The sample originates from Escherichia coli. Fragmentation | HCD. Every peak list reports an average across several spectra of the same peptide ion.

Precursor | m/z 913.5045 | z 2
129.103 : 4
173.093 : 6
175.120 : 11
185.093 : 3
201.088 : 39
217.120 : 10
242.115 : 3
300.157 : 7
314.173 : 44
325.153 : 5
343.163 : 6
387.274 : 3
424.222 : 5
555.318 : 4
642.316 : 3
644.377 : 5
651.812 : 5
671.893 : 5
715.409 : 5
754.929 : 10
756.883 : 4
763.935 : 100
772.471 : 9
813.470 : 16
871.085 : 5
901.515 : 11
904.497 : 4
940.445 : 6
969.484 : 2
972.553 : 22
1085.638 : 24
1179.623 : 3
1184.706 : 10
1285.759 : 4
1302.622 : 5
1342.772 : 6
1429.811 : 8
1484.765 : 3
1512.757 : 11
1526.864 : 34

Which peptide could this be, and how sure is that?
* AEVPSGTVLAEKQELVR: near certain

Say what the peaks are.
173.093 -> a2, 175.120 -> y1, 185.093 -> int. PS, 201.088 -> b2, 242.115 -> int. PSG, 300.157 -> b3, 314.173 -> int. LAE, 343.163 -> int. PSGT, 387.274 -> y3, 555.318 -> int. PSGTVL, 642.316 -> b7, 644.377 -> y5, 671.893 -> y12++, 715.409 -> y13++, 754.929 -> y14-H2O++, 763.935 -> y14++, 772.471 -> y6, 813.470 -> y15++, 901.515 -> y7, 904.497 -> prec-H2O++, 972.553 -> y8, 1085.638 -> y9, 1184.706 -> y10, 1285.759 -> y11, 1342.772 -> y12, 1429.811 -> y13, 1526.864 -> y14

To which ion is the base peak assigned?
The m/z 763.935 peak is y14++, meaning the last 14 residues (PSGTVLAEKQELVR), charge 2+.

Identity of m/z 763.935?
The ion observed at m/z 763.935 is y14++. It represents the last 14 residues (PSGTVLAEKQELVR), charge 2+.

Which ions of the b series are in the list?
b2, b3 and b7.

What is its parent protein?
Periplasmic murein peptide-binding protein MppA (mppA, P77348), residues 23 to 39.